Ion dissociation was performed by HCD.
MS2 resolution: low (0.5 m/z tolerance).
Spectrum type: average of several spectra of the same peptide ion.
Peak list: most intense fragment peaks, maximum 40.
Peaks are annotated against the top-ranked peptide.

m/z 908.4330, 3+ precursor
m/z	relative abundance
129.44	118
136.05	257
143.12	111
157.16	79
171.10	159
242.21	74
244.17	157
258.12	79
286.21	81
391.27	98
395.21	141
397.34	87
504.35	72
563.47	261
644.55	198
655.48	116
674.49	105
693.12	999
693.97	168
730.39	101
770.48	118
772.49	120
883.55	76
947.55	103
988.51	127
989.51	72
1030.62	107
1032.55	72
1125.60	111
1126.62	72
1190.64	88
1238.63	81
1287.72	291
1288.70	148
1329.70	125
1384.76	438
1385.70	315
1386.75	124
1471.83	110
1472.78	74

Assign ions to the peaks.
y3 +HIK at 397.34, y5 +EE at 655.48, y6 +D at 770.48, y7 +L at 883.55, y8 +F at 1030.62, y9 +C[Carbamidomethyl] at 1190.64, y10 +P at 1287.72, y10^2 at 644.55, y11 +P at 1384.76, y11^2 at 693.12, y12 +S at 1471.83, b2 +VA at 171.10, b6 at 674.49, b8 +IC[Carbamidomethyl] at 947.55, y2-18 at 242.21, a2 at 143.12, imm. Y at 136.05, y10 M+1 at 1288.70, y11 M+1 at 1385.70, y12 M+1 at 1472.78

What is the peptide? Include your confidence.
1. VAIDQFIC[Carbamidomethyl]YAASPPC[Carbamidomethyl]FLDEEHIK	99%

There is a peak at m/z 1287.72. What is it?
You are looking at y10 at m/z 1287.72, which corresponds to the last 10 residues (PCFLDEEHIK), charge 1+.

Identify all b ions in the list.
b2, b6 and b8.

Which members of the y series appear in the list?
y3, y5, y6, y7, y8, y9, y10, y11 and y12.